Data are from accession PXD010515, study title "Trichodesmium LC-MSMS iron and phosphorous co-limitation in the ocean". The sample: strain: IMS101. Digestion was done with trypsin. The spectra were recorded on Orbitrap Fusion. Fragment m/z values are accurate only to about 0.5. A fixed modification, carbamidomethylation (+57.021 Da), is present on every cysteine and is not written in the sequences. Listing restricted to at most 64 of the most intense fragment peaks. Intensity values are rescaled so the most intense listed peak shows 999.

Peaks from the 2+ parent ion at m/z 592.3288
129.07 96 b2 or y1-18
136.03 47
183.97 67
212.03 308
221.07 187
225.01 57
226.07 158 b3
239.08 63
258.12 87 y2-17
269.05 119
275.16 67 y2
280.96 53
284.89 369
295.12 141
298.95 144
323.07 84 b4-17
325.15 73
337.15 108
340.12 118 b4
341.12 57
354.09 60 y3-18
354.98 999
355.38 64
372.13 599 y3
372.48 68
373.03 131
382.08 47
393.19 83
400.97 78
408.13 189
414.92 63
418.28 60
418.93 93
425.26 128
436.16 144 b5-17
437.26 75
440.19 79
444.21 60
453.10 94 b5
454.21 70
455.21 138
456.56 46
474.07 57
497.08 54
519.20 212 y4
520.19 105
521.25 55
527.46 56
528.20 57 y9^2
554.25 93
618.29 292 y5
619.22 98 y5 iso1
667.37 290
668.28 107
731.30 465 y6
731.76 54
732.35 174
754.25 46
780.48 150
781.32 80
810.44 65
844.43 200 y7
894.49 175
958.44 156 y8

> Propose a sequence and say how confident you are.
AGPNIIVM[Oxidation]PQK
Confidence: very strong

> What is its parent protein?
(2Fe-2S) ferredoxin domain-containing protein (Tery_4280, Q10WU7), residues 189 to 199.

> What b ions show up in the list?
b3, b4 and b5.

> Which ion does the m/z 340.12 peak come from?
Assignment for m/z 340.12: b4, i.e. the first 4 residues (AGPN), charge 1+.